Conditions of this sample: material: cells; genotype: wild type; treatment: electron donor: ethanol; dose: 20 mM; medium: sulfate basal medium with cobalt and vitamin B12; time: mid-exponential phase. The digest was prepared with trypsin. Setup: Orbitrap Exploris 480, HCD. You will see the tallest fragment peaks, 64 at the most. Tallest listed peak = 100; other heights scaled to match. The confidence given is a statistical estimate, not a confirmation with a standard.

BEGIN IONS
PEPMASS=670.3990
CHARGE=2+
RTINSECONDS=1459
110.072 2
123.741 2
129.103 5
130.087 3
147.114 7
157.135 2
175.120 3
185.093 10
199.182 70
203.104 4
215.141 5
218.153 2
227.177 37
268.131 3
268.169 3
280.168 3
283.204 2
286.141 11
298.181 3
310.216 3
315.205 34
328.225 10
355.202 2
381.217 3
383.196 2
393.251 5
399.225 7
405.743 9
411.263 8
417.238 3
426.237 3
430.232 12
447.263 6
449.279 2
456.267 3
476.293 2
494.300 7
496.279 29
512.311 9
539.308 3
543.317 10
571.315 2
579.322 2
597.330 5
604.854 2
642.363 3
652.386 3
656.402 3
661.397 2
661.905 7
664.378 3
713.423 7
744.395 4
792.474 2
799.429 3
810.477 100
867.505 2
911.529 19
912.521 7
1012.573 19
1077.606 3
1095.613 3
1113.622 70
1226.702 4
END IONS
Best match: IITTTPGIIDPAK
Probability correct: 0.99
Modified residues: none
Calculated monoisotopic mass: 1338.7759 Da
Explained intensity: 83%
Backbone bonds with an ion: 12 of 12
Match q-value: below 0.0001
Order not shown by the fragments: none
Marked peaks: 810.477: y8; 1113.622: y11; 199.182: a2; 227.177: b2; 315.205: y3; 496.279: int PGIID; 1012.573: y10; 911.529: y9; 430.232: y4; 185.093: int TT-H2O; 543.317: y5; 328.225: b3; 512.311: b5-H2O; 405.743: y8++; 411.263: b4-H2O; 147.114: y1; 713.423: y7; 399.225: int GIID; 447.263: y9-H2O++; 129.103: y1-H2O; 215.141: int IT; 203.104: int TT; 1226.702: y12; 456.267: y9++; 268.169: int PGI; 310.216: b3-H2O; 1095.613: y11-H2O; 417.238: int ITTT; 298.181: y3-NH3; 656.402: y6; 130.087: y1-NH3; 661.397: p-H2O++; 604.854: y12-H2O++; 218.153: y2